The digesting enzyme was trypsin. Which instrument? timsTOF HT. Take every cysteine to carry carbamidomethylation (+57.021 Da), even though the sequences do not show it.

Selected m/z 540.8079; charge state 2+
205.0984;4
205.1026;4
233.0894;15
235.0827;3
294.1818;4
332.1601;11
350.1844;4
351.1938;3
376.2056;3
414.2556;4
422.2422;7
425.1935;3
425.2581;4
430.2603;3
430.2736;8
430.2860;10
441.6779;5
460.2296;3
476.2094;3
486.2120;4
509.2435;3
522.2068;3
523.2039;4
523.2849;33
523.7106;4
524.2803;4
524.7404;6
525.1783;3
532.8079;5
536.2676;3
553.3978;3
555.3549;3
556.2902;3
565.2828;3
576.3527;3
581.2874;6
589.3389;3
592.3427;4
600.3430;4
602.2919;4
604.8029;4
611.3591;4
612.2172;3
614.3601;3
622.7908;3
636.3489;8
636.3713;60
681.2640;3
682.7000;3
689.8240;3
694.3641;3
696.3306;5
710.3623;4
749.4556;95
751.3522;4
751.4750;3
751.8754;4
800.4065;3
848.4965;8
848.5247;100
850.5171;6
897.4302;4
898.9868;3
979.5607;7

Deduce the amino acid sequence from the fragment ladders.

The precursor ion (m/z 540.8079, charge 2+) has a neutral mass of 1079.601 Da.

y ladder, read from the C-terminal end, beginning with water plus a proton (19.018):
y2 294.1818: +275.1640 = perhaps F + K (order unknown)
y? 422.2422: +128.0604 = perhaps Q, or A + G (order unknown)
y? 523.2849: +101.0427 = T
y? 636.3713: +113.0864 = L/I
y? 749.4556: +113.0843 = L/I
y? 848.5247: +99.0691 = V
y? 979.5607: +131.0360 = M
Mass difference, last y ion to MH+: 101.05 = T

Putting the steps together: TMVLLT[gap 128.0604][gap 275.1640]. This is not a full sequence. Leu and Ile weigh the same, so both are written L.

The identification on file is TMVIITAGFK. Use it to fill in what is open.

- AG: calculated 128.059, observed 128.0604
- FK: calculated 275.163, observed 275.1640
Whole peptide: calculated 1079.605 Da, measured 1079.601.

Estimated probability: 99%
Marked peaks:
ion	m/z
y2	294.1818
y4	422.2422
y5	523.2849
y6	636.3713
y7	749.4556
y8	848.5247
y9	979.5607
b3	332.1601
a2	205.1026
internal-GF	205.0984